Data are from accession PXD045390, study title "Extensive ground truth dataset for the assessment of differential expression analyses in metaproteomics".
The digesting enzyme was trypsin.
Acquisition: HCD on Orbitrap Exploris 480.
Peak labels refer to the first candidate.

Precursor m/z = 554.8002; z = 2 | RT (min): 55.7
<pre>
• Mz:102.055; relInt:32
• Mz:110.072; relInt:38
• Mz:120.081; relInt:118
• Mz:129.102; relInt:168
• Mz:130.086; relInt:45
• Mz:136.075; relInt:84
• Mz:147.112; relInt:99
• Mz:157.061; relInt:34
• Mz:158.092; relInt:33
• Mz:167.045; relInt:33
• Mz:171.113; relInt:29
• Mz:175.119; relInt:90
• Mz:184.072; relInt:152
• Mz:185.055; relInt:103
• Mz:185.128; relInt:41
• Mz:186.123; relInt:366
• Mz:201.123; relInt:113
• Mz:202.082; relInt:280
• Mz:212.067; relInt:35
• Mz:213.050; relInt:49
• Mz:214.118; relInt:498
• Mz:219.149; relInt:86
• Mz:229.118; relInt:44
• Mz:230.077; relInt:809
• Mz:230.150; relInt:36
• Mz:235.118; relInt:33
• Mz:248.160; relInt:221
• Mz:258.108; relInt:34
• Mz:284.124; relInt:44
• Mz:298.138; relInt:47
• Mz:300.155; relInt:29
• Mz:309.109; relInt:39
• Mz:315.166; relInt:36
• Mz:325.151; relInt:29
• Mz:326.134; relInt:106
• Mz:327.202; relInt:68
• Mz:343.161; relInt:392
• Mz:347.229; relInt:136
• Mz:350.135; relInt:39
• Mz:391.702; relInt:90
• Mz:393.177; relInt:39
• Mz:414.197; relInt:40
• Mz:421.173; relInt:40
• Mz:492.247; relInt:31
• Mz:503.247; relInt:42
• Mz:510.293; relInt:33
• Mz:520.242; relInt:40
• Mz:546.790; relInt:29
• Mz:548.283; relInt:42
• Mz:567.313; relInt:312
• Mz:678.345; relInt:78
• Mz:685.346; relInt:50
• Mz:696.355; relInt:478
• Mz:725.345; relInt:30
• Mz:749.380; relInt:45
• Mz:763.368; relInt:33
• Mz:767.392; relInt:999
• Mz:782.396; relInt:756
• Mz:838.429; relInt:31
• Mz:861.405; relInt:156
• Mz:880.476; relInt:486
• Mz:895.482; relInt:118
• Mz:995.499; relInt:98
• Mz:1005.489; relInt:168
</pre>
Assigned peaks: y6 (782.396), b2 (214.118), a2 (186.123), y7 (895.482), y6(2+) (391.702), y1 (175.119), b3 (327.202), y5 (685.346), y4 (548.283), immonium H (110.072), y1-NH3 (158.092), immonium E (102.055)
Assignment: NVIPHMIER
Estimated confidence: 0.98
PTMs: none; Share of listed intensity explained: 24%; Bonds covered: 5 of 8; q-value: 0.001; Neutral mass: 1107.586 Da
Further peaks fit a co-eluting peptide: NDLAEGYVTK (2+, m/z 555.28): y1 (147.112), b2 (230.077), y2 (248.160), b3 (343.161), y3 (347.229), b4 (414.197), y4 (510.293), y5 (567.313), y6 (696.355), y7 (767.392), y8 (880.476), y9 (995.499)